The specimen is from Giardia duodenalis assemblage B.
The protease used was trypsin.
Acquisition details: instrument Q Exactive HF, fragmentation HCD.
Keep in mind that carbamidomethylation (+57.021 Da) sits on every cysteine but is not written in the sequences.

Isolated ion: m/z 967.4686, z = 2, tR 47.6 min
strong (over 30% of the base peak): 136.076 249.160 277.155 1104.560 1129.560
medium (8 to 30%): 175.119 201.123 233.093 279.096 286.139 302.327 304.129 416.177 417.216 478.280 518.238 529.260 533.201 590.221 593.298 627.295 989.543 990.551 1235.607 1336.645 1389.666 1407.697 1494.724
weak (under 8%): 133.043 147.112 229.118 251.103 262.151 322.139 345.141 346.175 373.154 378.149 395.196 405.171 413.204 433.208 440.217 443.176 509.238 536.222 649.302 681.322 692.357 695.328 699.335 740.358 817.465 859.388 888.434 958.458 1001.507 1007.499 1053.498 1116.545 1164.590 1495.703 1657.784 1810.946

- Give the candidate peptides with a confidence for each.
  YLYSATMPSEVVDTMVK
Probability correct: 99%
Other possibilities: none close

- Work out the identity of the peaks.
  1104.560	y10
136.076	Imm-Y
277.155	b2
249.160	a2
1389.666	y13-18
1336.645	y12
1235.607	y11
1494.724	y14
201.123	internal EV-28
1407.697	y13
593.298	y5
304.129	internal YSA-18
627.295	internal PSEVVD
233.093	internal YS-18
692.357	y6
413.204	internal PSEV
1657.784	y15
440.217	b3
251.103	internal YS
229.118	internal EV
681.322	b6-18
1007.499	y9
147.112	y1
322.139	internal YSA
958.458	parent-18^2
699.335	b6
509.238	b4-18

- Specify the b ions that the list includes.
  b2, b3 and b6.